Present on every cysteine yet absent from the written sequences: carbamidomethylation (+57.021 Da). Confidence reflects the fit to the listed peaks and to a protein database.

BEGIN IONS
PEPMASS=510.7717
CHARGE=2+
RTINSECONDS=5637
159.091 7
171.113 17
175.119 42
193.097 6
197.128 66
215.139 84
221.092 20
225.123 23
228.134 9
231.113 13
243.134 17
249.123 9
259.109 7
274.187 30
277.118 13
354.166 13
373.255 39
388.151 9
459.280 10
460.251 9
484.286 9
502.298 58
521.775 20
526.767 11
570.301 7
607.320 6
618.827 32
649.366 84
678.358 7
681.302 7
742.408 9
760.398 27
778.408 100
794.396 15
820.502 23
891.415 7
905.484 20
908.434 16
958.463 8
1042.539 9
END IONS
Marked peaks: 778.408 [y6], 649.366 [y5], 215.139 [a2], 502.298 [y4], 175.119 [y1], 373.255 [y3], 274.187 [y2], 760.398 [y6-H2O], 225.123 [b2-H2O], 243.134 [b2], 277.118 [int EF], 354.166 [b3-H2O], 249.123 [int EF-CO], 484.286 [y4-H2O], 259.109 [int EF-H2O]
Match: EIEFEVVR
Confidence: 0.99
Calculated monoisotopic mass: 1019.5288 Da
Error: +0.1 ppm
Matched intensity: 60%
Cleavages seen: 6 of 7
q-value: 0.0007
From protein: Carbamoyl phosphate synthase large chain, N-terminal section (carB1, O67869)
Position in protein: 215-222
Protein's organism: Aquifex aeolicus
Stretches of unproven order: E1-I2

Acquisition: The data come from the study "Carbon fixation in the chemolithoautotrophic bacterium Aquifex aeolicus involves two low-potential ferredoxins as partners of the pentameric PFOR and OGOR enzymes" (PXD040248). The sample was prepared from Aquifex aeolicus. Experimental condition: strain: VF5; material: cells; medium: SME mineral medium with thiosulfate under H2/CO2; time: late exponential phase; extract: total protein extract (5% SDS), S-Trap digestion. Digested with trypsin. The instrument was Q Exactive, and the fragmentation method was HCD.